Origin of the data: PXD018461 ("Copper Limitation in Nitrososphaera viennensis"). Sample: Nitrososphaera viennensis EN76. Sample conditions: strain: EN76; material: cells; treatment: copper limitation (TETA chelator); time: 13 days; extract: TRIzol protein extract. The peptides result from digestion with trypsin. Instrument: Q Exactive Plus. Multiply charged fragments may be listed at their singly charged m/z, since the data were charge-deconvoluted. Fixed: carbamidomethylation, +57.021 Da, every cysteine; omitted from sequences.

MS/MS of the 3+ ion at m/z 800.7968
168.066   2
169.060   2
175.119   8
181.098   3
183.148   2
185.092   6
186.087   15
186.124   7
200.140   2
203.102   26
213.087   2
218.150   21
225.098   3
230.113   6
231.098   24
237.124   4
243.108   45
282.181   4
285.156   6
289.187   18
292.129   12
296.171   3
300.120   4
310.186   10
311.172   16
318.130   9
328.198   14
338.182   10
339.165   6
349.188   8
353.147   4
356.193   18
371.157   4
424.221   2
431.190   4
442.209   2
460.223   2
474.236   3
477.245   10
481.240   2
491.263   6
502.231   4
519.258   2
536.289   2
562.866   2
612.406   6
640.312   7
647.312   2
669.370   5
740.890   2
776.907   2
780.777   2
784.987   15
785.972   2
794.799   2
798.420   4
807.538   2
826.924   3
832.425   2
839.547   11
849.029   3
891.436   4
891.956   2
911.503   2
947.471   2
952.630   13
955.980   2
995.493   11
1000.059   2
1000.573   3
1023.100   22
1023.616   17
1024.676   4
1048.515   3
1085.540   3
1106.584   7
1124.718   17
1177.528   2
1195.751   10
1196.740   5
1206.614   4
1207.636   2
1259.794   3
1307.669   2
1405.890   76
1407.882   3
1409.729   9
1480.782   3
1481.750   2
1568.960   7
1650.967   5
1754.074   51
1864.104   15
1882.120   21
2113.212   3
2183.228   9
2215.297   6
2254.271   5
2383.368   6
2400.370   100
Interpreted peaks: 218.150 = y2 | 289.187 = y3 | 612.406 = y6 | 839.547 = y8 | 952.630 = y9 | 1124.718 = y11 | 562.866 = y11 2+ | 1195.751 = y12 | 1405.890 = y14 | 1568.960 = y15 | 784.987 = y15 2+ | 849.029 = y16 2+ | 1754.074 = y17 | 1882.120 = y18 | 1023.100 = y19 2+ | 2215.297 = y21 | 186.087 = b2 | 243.108 = b3 | 356.193 = b4 | 519.258 = b5 | 647.312 = b6 | 832.425 = b8 | 995.493 = b9 | 1000.059 = b19 2+ | 2183.228 = b21 | 2254.271 = b22 | 200.140 = y2-H2O | 1864.104 = y18-H2O | 169.060 = b2-NH3 | 225.098 = b3-H2O | 338.182 = b4-H2O | 339.165 = b4-NH3 | 502.231 = b5-NH3 | 328.198 = a4 | 491.263 = a5 | 794.799 = precursor-H2O 3+ | 2400.370 = precursor | 186.124 = GK internal | 282.181 = PLA internal | 285.156 = NGL internal | 292.129 = YQ internal | 349.188 = GKY internal | 477.245 = YQGK internal
Possible sequences:
1. ANGLYQGKYPLATALARPLIAAK (0.99)
Modified residues: none
Monoisotopic mass: 2399.3689 Da
Precursor error: -0.1 ppm
Backbone bonds with an ion: 17 of 22
Source protein: Argininosuccinate synthase (argG, A0A060HL48)
Species: Nitrososphaera viennensis
Observed mass: 2399.369 Da
Order not shown by the fragments: A1-N2, P10-L11, T13-A14, A16-R17, P18-L19